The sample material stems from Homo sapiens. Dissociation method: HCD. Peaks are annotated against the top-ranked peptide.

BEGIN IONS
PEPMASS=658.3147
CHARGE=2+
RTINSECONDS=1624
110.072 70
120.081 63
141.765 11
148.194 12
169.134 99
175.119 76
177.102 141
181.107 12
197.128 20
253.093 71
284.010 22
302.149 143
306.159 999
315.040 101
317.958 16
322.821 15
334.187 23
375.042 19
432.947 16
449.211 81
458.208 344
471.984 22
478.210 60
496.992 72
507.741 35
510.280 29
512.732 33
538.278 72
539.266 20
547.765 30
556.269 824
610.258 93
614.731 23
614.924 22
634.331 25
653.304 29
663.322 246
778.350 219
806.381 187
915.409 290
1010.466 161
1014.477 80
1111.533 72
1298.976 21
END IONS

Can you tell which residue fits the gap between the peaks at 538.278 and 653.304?
A difference of 115.026 is observed; it matches aspartate (D), residue mass 115.027.

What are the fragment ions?
110.072,immonium H
120.081,immonium F
169.134,internal PV-CO
175.119,y1
177.102,a2
197.128,internal PV
253.093,internal HD
302.149,b3
306.159,y2
334.187,internal PVH
449.211,internal PVHD
458.208,y8^2
478.210,y4
507.741,y9^2
510.280,a5
538.278,b5
556.269,y10^2
634.331,internal PVHDGK
653.304,b6
663.322,y6
778.350,y7
915.409,y8
1010.466,b10
1014.477,y9
1111.533,y10

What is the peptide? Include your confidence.
1) GFPVHDGKGDMR: 99%

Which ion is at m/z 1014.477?
m/z 1014.477 corresponds to y9, i.e. the last 9 residues (VHDGKGDMR), charge 1+.

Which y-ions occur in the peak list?
y1, y2, y4, y6, y7, y8, y9 and y10.